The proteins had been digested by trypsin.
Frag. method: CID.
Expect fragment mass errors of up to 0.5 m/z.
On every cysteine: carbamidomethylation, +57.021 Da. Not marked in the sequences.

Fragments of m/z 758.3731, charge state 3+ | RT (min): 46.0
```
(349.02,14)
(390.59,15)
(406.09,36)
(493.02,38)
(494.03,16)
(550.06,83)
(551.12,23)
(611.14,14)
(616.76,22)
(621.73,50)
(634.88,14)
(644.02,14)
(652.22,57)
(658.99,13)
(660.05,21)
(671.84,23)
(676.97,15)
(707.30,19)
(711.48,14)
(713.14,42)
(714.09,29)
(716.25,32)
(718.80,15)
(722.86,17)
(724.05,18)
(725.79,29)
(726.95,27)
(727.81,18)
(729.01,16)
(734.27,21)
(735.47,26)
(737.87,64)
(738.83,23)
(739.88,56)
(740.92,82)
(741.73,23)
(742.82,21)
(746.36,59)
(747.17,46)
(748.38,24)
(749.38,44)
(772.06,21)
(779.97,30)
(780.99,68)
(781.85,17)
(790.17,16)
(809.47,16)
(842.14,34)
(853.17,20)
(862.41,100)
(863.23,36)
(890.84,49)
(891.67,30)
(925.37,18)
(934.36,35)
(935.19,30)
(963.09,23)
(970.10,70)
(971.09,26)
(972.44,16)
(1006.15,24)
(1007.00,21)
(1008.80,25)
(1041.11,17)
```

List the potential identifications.
YKEAGQDTIILAGAEYGSGSSR, secure, 99%

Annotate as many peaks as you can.
349.02: y3, 406.09: y4, 493.02: y5, 494.03: y5 isotope, 550.06: y6, 551.12: y6 isotope, 616.76: b11++, 652.22: b12++, 671.84: b13-H2O++, 707.30: b14-H2O++, 713.14: y7, 716.25: b14++, 780.99: b15++, 842.14: y8, 862.41: b16++, 890.84: b17++, 934.36: b18++, 963.09: b19++, 970.10: y10, 971.09: y10 isotope

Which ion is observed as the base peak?
m/z 862.41 is labelled b16++, which refers to the first 16 residues (YKEAGQDTIILAGAEY), charge 2+.

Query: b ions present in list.
b11, b12, b14, b15, b16, b17, b18 and b19.